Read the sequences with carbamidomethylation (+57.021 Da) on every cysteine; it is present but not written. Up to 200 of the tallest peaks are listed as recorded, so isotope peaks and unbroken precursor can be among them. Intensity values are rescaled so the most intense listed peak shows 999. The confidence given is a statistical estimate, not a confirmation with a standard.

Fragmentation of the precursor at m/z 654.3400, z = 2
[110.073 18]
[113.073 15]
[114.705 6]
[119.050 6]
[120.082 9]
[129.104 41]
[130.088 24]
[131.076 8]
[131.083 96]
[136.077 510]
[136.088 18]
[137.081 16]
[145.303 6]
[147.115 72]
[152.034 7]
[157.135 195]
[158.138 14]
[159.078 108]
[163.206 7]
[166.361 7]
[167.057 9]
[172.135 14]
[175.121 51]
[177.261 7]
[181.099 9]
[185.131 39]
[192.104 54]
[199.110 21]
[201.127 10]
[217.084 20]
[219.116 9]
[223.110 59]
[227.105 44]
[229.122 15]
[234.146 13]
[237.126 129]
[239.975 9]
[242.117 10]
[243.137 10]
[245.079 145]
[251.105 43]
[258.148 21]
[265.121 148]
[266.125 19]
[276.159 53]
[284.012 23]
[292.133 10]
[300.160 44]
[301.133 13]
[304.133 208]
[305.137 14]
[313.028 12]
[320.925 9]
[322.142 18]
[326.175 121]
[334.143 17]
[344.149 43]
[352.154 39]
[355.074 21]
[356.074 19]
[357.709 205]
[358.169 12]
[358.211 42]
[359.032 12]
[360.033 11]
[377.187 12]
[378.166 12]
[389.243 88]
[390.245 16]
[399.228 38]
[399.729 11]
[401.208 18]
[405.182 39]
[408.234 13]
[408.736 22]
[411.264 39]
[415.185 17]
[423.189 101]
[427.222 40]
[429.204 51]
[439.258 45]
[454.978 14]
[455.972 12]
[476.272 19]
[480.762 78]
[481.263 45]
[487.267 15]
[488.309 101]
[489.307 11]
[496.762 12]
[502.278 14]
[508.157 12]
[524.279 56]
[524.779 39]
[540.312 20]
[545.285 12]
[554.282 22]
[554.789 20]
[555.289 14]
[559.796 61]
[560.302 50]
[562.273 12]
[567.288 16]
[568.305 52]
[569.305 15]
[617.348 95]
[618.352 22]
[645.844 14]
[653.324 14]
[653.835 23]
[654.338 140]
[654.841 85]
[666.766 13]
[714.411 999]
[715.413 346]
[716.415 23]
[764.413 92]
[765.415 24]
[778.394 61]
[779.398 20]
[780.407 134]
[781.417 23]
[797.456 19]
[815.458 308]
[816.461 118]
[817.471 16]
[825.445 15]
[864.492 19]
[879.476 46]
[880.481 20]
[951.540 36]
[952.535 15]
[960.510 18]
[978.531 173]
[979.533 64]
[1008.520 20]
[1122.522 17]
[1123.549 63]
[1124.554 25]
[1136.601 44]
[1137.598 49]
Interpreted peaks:
147.115	y1
276.159	y2
389.243	y3
488.309	y4
714.411	y6
357.709	y6++
815.458	y7
408.234	y7++
978.531	y8
1136.601	y10
129.104	y1-H2O
130.088	y1-NH3
258.148	y2-H2O
797.456	y7-H2O
399.228	y7-H2O++
960.510	y8-H2O
480.762	y8-H2O++
524.279	y9-H2O++
559.796	y10-H2O++
645.844	p-NH3++
131.083	internal-AS-CO
159.078	internal-AS
181.099	internal-TP-H2O
199.110	internal-TP
201.127	internal-EV-CO
223.110	internal-SY-CO
227.105	internal-PE
229.122	internal-EV
237.126	internal-YT-CO
243.137	internal-IE
251.105	internal-SY
265.121	internal-YT
304.133	internal-ASY-H2O
322.142	internal-ASY
326.175	internal-PEV
334.143	internal-SYT-H2O
352.154	internal-SYT
423.189	internal-ASYT
427.222	internal-TPEV
439.258	internal-PEVI
568.305	internal-PEVIE
136.077	Y immonium
137.081	Y immonium M+1
266.125	internal-YT M+1
305.137	internal-ASY-H2O M+1
358.211	y6++ M+1
390.245	y3 M+1
399.729	y7-H2O++ M+1
481.263	y8-H2O++ M+1
489.307	y4 M+1
524.779	y9-H2O++ M+1
560.302	y10-H2O++ M+1
569.305	internal-PEVIE M+1
715.413	y6 M+1
716.415	y6 M+2
816.461	y7 M+1
817.471	y7 M+2
979.533	y8 M+1
1137.598	y10 M+1
Interpretation: (carb)-KASYTPEVIEK
ID confidence: 0.70
Other possibilities: K(carb)ASYTPEVIEK [0.20]
Protein: Ciliary microtubule inner protein 4 (CIMIP4, O43247)
Location: 222-232
Taxon: Homo sapiens
Neutral mass: 1306.665 Da

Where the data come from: The sample analysed here came from Homo sapiens. The fragments were produced by HCD.